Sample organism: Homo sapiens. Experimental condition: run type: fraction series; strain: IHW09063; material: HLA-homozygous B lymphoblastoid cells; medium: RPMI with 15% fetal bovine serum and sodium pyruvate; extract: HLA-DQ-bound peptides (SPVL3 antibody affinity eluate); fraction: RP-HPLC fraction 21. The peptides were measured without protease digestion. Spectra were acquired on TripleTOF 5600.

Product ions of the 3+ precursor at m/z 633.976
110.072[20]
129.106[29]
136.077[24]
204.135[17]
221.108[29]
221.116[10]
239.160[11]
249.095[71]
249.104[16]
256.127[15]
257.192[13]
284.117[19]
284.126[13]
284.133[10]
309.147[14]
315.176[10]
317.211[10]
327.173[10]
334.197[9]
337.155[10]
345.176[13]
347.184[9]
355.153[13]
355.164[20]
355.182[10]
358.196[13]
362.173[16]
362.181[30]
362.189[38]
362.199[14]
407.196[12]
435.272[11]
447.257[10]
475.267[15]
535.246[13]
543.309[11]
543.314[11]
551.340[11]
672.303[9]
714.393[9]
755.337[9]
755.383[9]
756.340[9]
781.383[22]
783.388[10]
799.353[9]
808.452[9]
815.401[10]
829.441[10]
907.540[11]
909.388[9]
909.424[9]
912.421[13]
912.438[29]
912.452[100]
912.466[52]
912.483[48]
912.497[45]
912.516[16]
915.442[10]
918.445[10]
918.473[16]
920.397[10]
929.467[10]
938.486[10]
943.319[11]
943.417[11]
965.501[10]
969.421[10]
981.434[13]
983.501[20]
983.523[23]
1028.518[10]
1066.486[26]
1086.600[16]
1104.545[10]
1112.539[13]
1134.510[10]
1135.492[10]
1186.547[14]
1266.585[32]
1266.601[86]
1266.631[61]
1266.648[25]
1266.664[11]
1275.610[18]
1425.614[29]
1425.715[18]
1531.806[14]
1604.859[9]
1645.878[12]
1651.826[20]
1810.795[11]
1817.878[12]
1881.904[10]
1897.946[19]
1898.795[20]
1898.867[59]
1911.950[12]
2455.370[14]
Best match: (pyro)-QHLIYKDCSDYYAIGK - 0.99
Intensity explained: 19%
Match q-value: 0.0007
Neutral mass: 1898.906 Da
Peak assignments: 249.095 (b2); 362.181 (b3); 129.106 (y1-H2O); 221.108 (a2); 1425.614 (y12); 136.077 (Imm-Y); 1651.826 (y14); 110.072 (Imm-H); 204.135 (y2); 475.267 (b4); 1186.547 (b10); 551.340 (y5); 317.211 (y3); 1134.510 (y10); 829.441 (y7); 334.197 (a3); 714.393 (y6)